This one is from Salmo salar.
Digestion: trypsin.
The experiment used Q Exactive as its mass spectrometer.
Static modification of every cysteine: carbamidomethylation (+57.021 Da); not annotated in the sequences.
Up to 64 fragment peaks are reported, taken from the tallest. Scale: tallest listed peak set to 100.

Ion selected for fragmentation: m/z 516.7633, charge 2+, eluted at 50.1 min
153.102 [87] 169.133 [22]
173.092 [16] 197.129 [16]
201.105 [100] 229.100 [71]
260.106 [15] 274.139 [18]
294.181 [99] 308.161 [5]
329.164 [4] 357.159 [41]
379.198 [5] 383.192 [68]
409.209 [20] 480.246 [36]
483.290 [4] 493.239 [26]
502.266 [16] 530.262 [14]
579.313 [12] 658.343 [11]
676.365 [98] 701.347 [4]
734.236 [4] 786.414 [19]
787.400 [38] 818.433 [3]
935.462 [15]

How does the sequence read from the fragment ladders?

The precursor ion (m/z 516.7633, charge 2+) has a neutral mass of 1031.512 Da.

From the C-terminus, the y series, with water plus one proton (19.018) as its origin:
y2 294.181: +275.163 = possibly F + K (order not shown)
y3 409.209: +115.028 = D
y4 480.246: +71.037 = A
y5 579.313: +99.067 = V
y6 676.365: +97.052 = P
y8 935.462: +259.097 = possibly C(+57.02) + V, or M + Q (order not shown)
Between the last y ion and the whole peptide (MH+): 97.06 = P

b ladder (N-terminus first), start = proton (1.007):
b2 229.100: +228.093 = possibly D + L/I, or E + V, or M + P, or N + N (order not shown)
b3 357.159: +128.059 = Q

The complement of y 935.462 lies 131.04 from b 229.100: M

Sequence with mass gaps: PMQPVAD[gap 275.163].

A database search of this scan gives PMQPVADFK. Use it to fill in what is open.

The gap of 275.163 is FK, calculated 275.163.
Calculated mass 1031.511 Da; observed 1031.512 Da.

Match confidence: 0.99
Ion assignments:
y2: 294.18
y3: 409.21
y4: 480.25
y5: 579.31
y6: 676.37
y8: 935.46
b2: 229.10
b3: 357.16
y7-H2O: 786.41
y7-NH3: 787.40
a2: 201.11
a3: 329.16
int PV-CO: 169.13
int PV: 197.13
int MQ: 260.11
int PVAD: 383.19
int PVADF: 530.26